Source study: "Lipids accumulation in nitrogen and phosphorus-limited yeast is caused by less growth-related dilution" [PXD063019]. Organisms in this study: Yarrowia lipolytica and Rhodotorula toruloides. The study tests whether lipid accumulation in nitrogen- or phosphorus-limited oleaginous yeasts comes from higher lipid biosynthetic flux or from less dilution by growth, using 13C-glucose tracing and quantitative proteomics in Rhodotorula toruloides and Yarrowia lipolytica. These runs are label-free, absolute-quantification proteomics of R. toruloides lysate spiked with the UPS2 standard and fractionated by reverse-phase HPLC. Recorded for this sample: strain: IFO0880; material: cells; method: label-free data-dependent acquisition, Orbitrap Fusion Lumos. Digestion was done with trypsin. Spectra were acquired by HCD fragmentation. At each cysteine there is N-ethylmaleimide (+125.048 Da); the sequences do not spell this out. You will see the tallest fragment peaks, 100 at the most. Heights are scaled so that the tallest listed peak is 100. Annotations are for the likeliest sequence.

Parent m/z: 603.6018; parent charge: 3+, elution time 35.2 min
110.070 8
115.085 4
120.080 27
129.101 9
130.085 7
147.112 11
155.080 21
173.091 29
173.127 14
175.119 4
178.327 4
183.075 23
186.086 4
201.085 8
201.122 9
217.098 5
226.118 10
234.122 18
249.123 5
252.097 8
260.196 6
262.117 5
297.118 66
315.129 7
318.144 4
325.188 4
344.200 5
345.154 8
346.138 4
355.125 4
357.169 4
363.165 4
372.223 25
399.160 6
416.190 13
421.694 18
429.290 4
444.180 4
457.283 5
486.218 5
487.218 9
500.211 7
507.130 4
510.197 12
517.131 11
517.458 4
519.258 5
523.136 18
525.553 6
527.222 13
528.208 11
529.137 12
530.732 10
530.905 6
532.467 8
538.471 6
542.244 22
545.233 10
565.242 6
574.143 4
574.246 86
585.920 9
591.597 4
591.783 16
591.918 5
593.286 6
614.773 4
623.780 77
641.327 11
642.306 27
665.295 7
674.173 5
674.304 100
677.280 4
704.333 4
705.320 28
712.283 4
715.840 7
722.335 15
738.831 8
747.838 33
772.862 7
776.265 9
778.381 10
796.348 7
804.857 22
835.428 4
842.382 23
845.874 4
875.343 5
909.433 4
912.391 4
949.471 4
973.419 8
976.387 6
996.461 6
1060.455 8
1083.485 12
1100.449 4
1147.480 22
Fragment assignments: 147.112: y1 +K, 372.223: y3 +PQ, 519.258: y4 +M(ox), 705.320: y6 +GE, 842.382: y7 +H, 421.694: y7²⁺, 973.419: y8 +M, 487.218: y8²⁺, 1060.455: y9 +S, 530.732: y9²⁺, 1147.480: y10 +S, 574.246: y10²⁺, 623.780: y11²⁺ +V, 674.304: y12²⁺ +T, 747.838: y13²⁺ +F, 804.857: y14²⁺ +N, 201.085: b2 +EA, 315.129: b3 +N, 129.101: y1-H2O, 130.085: y1-NH3, 641.327: y6-CH4SO, 778.381: y7-CH4SO, 1083.485: y10-CH4SO, 542.244: y10-CH4SO²⁺, 565.242: y10-H2O²⁺, 591.783: y11-CH4SO²⁺, 614.773: y11-H2O²⁺, 642.306: y12-CH4SO²⁺, 665.295: y12-H2O²⁺, 715.840: y13-CH4SO²⁺, 738.831: y13-H2O²⁺, 772.862: y14-CH4SO²⁺, 796.348: y14-NH3²⁺, 183.075: b2-H2O, 297.118: b3-H2O, 545.233: b5-H2O, 173.091: a2, 173.127: int. TV-CO, 186.086: int. AN, 201.122: int. TV, 226.118: int. PQ, 234.122: int. NF-CO, 249.123: int. FT, 262.117: int. NF, 345.154: int. NFT-H2O, 363.165: int. NFT, 110.070: immonium H, 120.080: immonium F
ID: EANFTVSSMHGEM(ox)PQK
Conf.: confident, 99%
Other possibilities: -
Chemical formula: C75H117N21O27S2
Calculated mass: 1807.7869 Da
Error: -1.8 ppm
Share of listed intensity explained: 72%
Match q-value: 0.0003
Observed mass: 1807.784 Da